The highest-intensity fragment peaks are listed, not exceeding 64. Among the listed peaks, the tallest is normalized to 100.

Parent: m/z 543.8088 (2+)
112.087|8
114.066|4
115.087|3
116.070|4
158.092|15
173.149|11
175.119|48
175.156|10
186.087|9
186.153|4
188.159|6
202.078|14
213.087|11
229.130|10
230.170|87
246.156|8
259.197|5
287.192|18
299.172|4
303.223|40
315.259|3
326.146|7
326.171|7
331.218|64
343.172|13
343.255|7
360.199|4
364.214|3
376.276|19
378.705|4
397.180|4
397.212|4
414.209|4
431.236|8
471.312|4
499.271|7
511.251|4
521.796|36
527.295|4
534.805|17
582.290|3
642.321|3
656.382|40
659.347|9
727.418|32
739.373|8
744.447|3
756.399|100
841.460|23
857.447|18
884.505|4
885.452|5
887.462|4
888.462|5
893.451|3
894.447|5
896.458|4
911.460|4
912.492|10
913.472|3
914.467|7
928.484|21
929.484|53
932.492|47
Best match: (tmt)-TPDIANAR, probability 99%
PTMs: a TMT 6/10/11-plex tag on the N-terminus | Molecular formula: C43[13C]4H80N13[15N]O15 | Error: -0.2 ppm | Backbone bonds with an ion: 6 of 7 | Stretches of unproven order: D3-I4
What each peak is:
mz,ion
112.09,imm. R-NH3
158.09,y1-NH3
175.12,y1
186.09,int. AN
213.09,int. PD
229.13,y2-NH3
230.17,tag ion
246.16,y2
299.17,int. IAN
303.22,a1
326.17,int. PDI
331.22,b1
343.17,y3-NH3
360.20,y3
378.71,y7 2+
414.21,y4-NH3
431.24,y4
511.25,int. PDIAN
527.30,y5-NH3
534.81,precursor-H2O 2+
582.29,int. PDIANA
642.32,y6-NH3
656.38,b4
659.35,y6
727.42,b5
739.37,y7-NH3
756.40,y7
841.46,b6
884.51,a7
912.49,b7

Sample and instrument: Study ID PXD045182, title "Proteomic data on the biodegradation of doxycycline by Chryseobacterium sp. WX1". Taxonomy: Chryseobacterium sp. P567. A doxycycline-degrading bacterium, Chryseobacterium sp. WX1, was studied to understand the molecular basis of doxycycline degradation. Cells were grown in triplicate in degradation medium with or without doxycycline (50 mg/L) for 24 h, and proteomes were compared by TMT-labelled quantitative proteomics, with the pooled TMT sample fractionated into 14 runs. Conditions of this sample: strain: WX1; material: cells; time: 24 h; medium: doxycycline degradation medium. Peptides were generated by digestion with trypsin. The instrument was Orbitrap Exploris 480, and the fragmentation method was HCD.